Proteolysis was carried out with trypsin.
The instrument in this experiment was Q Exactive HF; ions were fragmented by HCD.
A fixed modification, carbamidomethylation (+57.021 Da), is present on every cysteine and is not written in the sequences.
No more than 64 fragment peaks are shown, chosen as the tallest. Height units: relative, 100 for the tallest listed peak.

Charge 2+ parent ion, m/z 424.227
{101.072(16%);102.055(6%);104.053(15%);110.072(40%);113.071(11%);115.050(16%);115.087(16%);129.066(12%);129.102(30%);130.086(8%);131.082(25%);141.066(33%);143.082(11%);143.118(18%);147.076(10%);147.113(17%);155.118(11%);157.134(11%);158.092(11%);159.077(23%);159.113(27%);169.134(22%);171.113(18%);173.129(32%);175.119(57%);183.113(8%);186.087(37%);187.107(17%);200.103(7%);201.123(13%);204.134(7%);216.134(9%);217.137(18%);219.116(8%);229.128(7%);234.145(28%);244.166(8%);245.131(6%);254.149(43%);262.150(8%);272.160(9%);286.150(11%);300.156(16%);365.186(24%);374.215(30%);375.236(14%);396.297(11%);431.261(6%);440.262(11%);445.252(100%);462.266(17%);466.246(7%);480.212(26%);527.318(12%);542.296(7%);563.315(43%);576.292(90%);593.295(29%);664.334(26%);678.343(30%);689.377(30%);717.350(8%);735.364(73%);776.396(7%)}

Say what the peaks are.
445.252 y4+
576.292 y5+
175.119 y1+
254.149 b3-H2O+
141.066 b2-H2O+
374.215 y3+
689.377 y6+
131.082 a2+
159.077 b2+
101.072 immonium Q
104.053 immonium M
158.092 y1-NH3+
286.150 y2-NH3+
272.160 b3+
244.166 a3+

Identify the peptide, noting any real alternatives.
ASLMAAQR - high
Probably co-isolated: GGAALDMSK (2+, m/z 425.21): b2+ 115.050, y1+ 147.113, b3+ 186.087, y2+ 234.145, y3+ 365.186, y4+ 480.212, y5+ 593.295, y6+ 664.334